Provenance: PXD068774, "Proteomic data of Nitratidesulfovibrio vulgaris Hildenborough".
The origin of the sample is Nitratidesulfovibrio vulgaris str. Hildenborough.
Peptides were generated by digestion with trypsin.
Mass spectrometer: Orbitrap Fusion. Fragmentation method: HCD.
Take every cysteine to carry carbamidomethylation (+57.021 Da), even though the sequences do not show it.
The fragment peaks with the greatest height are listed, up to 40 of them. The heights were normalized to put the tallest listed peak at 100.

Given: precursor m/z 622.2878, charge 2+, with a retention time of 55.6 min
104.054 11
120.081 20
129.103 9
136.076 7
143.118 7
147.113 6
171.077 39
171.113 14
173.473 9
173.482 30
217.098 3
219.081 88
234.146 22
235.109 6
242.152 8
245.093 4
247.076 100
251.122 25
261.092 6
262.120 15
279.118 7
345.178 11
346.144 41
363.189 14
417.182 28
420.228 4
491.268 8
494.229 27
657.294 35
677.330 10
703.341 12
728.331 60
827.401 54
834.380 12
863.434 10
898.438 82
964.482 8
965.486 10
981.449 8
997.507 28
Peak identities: {"147.113": "y(1)+", "234.146": "y(2)+", "363.189": "y(3)+", "494.229": "y(4)+", "657.294": "y(5)+", "728.331": "y(6)+", "827.401": "y(7)+", "898.438": "y(8)+", "997.507": "y(9)+", "247.076": "b(2)+", "346.144": "b(3)+", "417.182": "b(4)+", "129.103": "y(1)-H2O+", "345.178": "y(3)-H2O+", "219.081": "a(2)+", "143.118": "int VA-CO", "171.113": "int VA", "235.109": "int AY", "242.152": "int AVA", "261.092": "int ME", "104.054": "imm. M", "136.076": "imm. Y"}
Rank 1: DMVAVAYMESK - very high
PTMs: none; Formula: C53H86N12O18S2; Theoretical neutral mass: 1242.5624 Da; Precursor mass error: -1.1 ppm; Bond coverage: 9 of 10; From protein: Membrane protein, putative (DVU_0265, Q72FE9); Neutral mass: 1242.561 Da
Likely also present: MFTSVADACLK [z=2] - b(2)+ 279.118, y(3)+ 420.228, y(4)+ 491.268, y(6)+ 677.330, y(8)+ 863.434, y(9)+ 964.482